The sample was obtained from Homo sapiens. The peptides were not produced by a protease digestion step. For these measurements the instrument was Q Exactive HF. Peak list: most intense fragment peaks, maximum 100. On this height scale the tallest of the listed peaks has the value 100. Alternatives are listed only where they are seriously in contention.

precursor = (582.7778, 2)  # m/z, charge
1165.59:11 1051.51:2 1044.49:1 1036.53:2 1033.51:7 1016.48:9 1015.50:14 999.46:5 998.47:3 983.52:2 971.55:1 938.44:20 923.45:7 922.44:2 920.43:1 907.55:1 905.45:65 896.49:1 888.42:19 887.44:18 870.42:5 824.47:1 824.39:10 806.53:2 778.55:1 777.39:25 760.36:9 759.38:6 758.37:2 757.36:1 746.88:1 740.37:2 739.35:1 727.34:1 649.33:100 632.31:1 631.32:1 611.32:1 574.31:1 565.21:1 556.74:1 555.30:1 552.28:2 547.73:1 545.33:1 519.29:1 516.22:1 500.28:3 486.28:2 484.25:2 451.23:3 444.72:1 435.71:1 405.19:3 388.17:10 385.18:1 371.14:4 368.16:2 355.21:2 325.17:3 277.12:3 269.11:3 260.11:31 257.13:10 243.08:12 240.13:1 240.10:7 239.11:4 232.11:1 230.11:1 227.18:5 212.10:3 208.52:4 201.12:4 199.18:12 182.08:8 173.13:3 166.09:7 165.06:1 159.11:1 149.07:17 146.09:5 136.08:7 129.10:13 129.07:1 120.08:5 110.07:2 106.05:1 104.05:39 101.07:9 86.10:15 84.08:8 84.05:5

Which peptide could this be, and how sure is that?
{"MQQQPTREF": "99%"}

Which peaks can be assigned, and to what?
{"immonium E-H2O": 84.05, "immonium Q": 101.07, "immonium M": 104.05, "immonium F": 120.08, "y1": 166.09, "a2": 232.11, "b2-NH3": 243.08, "internal-QQ": 257.13, "b2": 260.11, "y2-H2O": 277.12, "y5(2+)": 325.17, "internal-PTR": 355.21, "b3-NH3": 371.14, "internal-QQQ": 385.18, "b3": 388.17, "b7(2+)": 435.71, "y3": 451.23, "internal-PTRE": 484.25, "b4": 516.22, "y4": 552.28, "y5-H2O": 631.32, "y5-NH3": 632.31, "y5": 649.33, "y6-H2O": 759.38, "y6-NH3": 760.36, "y6": 777.39, "b7": 870.42, "y7-H2O": 887.44, "y7-NH3": 888.42, "y7": 905.45, "b8": 999.46, "y8-H2O": 1015.50, "y8-NH3": 1016.48, "y8": 1033.51}

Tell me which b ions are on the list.
b2, b3, b4, b7 and b8.

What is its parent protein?
ATP-binding cassette sub-family F member 3 (ABCF3, Q9NUQ8), residues 320 to 328.

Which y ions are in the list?
y1, y3, y4, y5, y6, y7 and y8.